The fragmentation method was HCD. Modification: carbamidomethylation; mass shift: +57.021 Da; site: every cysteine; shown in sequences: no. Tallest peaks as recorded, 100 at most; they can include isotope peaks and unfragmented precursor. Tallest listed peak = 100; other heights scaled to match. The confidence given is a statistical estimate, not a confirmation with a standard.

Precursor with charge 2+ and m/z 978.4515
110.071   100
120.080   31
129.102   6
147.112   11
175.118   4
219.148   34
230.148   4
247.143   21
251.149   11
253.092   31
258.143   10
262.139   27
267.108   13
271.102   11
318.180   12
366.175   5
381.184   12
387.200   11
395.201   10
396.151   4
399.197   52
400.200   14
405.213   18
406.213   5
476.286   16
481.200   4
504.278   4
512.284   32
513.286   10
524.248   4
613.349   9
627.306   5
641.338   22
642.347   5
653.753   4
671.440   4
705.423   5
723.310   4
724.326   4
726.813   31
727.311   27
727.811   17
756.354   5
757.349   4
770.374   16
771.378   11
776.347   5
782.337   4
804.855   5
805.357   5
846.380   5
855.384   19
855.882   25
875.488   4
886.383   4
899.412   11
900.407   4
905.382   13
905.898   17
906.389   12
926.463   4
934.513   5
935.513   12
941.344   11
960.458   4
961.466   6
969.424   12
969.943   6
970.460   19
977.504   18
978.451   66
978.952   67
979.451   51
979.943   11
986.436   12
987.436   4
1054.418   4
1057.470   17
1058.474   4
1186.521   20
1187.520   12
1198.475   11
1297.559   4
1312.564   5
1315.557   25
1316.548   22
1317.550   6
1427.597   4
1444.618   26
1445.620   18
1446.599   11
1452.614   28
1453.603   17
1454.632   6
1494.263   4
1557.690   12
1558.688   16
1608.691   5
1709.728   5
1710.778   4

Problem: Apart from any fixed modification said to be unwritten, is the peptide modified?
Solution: None to report.

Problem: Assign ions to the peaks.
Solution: 110.071: imm H, 120.080: imm F, 129.102: y1-H2O, 147.112: y1, 219.148: a2, 247.143: b2, 251.149: IH internal, 253.092: HD internal, 258.143: VTG internal, 262.139: y2, 267.108: HE internal, 366.175: VHE internal, 381.184: y3-H2O, 387.200: b4-H2O, 395.201: TGVH internal, 396.151: HEE internal, 399.197: y3, 400.200: y3+i, 405.213: b4, 406.213: b4+i, 476.286: a5, 481.200: DIHD internal, 504.278: b5, 512.284: y4, 513.286: y4+i, 627.306: y5, 641.338: b6, 642.347: b6+i, 726.813: y12²⁺, 727.311: y12²⁺+i, 727.811: y12²⁺+2i, 756.354: y6, 770.374: b7, 771.378: b7+i, 776.347: y13²⁺, 804.855: y14²⁺, 805.357: y14²⁺+i, 846.380: y15-H2O²⁺, 855.384: y15²⁺, 855.882: y15²⁺+i, 899.412: b8, 969.424: y8-NH3, 969.943: precursor-NH3²⁺, 970.460: b9, 978.451: precursor²⁺, 978.952: precursor²⁺+i, 979.451: precursor²⁺+2i, 986.436: y8, 987.436: y8+i, 1057.470: y9, 1058.474: y9+i, 1186.521: y10, 1187.520: y10+i, 1297.559: y11-H2O, 1315.557: y11, 1444.618: b13, 1445.620: b13+i, 1452.614: y12, 1557.690: b14, 1558.688: b14+i, 1608.691: y14

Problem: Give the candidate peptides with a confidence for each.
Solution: FVTGVHEEATEEDIHDK
Probability correct: 0.99